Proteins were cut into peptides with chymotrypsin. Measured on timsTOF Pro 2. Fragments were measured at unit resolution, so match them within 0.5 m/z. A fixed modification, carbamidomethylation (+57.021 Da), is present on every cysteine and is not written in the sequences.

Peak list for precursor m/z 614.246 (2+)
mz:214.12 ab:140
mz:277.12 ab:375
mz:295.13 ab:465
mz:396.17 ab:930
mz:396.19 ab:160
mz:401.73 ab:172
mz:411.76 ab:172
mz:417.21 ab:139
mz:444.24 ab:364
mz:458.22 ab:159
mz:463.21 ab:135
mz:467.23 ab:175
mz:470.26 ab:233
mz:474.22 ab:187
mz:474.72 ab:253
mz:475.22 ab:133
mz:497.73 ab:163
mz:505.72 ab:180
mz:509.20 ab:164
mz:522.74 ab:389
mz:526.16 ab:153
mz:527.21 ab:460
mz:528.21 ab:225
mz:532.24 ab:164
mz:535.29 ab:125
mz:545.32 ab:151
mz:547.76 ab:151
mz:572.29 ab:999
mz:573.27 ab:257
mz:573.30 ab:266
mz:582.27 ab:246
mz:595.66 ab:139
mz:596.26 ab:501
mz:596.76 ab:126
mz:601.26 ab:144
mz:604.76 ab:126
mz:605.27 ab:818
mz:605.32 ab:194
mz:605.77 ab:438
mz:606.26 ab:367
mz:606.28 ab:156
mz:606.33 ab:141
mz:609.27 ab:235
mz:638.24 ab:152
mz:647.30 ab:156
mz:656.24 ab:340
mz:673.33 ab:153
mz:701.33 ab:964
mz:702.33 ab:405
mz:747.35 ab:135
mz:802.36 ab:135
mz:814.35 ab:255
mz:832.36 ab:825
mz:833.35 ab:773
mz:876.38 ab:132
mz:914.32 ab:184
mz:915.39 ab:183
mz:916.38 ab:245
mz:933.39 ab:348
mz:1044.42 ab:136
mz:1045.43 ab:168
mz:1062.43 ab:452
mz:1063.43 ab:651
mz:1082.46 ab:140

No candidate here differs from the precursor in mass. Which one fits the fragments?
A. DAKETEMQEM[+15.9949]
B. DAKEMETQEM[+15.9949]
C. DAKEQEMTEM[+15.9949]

Answer: C (DAKEQEMTEM[+15.9949]).

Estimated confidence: 99%
Fragment assignments: [(295.13, "y2"), (396.17, "y3"), (444.24, "b4"), (509.20, "y4-H2O"), (527.21, "y4"), (572.29, "b5"), (573.27, "b5 isotope"), (605.27, "precursor-H2O++"), (638.24, "y5-H2O"), (656.24, "y5"), (673.33, "a6"), (701.33, "b6"), (702.33, "b6 isotope"), (814.35, "b7-H2O"), (832.36, "b7"), (916.38, "b8-NH3"), (933.39, "b8"), (1044.42, "b9-H2O"), (1045.43, "b9-NH3"), (1062.43, "b9")]